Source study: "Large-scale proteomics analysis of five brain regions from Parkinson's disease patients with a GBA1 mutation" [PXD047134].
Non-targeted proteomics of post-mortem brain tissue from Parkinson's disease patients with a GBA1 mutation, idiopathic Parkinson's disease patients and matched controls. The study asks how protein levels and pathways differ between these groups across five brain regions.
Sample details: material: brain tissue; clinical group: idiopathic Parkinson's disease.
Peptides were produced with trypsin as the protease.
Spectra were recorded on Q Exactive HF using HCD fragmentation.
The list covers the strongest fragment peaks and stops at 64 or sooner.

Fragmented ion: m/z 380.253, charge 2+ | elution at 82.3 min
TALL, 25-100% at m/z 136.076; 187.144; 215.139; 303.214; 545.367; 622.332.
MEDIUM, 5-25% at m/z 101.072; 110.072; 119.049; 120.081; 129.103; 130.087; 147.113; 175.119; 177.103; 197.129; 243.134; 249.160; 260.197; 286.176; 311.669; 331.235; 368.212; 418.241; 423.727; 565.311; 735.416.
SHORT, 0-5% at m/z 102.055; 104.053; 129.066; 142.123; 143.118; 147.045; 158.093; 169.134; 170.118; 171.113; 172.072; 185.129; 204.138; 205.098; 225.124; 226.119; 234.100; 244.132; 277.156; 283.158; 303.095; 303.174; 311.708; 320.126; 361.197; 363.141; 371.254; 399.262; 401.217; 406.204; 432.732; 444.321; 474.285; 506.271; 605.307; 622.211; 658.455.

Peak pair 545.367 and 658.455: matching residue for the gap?
Measured gap 113.088 versus residue mass 113.084: a match to leucine or isoleucine (L/I).

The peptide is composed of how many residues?
It contains 7 residues.

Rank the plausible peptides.
TITIALK, probability 95%

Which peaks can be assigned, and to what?
129.103 -> y1-H2O+, 130.087 -> y1-NH3+, 147.113 -> y1+, 187.144 -> a2+, 197.129 -> b2-H2O+, 215.139 -> b2+, 260.197 -> y2+, 286.176 -> internal TIA, 331.235 -> y3+, 399.262 -> internal ITIA, 444.321 -> y4+, 545.367 -> y5+, 658.455 -> y6+
Probable second peptide in the scan: YIEIGFDKR [z=3] - 175.119 -> y1+, 277.156 -> b2+, 303.214 -> y2+, 418.241 -> y3+, 565.311 -> y4+, 622.332 -> y5+, 735.416 -> y6+